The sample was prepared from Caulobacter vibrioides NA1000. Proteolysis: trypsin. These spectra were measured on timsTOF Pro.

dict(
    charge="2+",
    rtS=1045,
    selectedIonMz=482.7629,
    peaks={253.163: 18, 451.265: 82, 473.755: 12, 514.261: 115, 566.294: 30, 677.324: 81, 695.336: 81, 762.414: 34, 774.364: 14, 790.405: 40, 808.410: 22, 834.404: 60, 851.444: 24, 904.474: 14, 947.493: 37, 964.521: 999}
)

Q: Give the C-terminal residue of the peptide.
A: Arginine, written R.

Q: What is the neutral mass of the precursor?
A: A neutral mass of 963.511 Da follows from (m/z − 1.00728) × 2.

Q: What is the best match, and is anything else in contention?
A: IREDYLR, probability 0.99

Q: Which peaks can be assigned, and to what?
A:
precursor: 964.521
b(4): 514.261
y(3): 451.265
y(5): 695.336
b(5): 677.324
y(6)-NH3: 834.404
b(6): 790.405
a(6): 762.414
y(4): 566.294
y(6): 851.444
b(2)-NH3: 253.163
precursor-H2O²⁺: 473.755

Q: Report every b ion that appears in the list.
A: b4, b5 and b6.

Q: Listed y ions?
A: y3, y4, y5 and y6.

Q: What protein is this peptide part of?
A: Poly(A) polymerase/tRNA-nucleotidyltransferase (CCNA_00413, A0A0H3C6S6), residues 165 to 171.

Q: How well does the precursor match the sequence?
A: The deviation from the calculated m/z of 482.7642 is -2.6 ppm.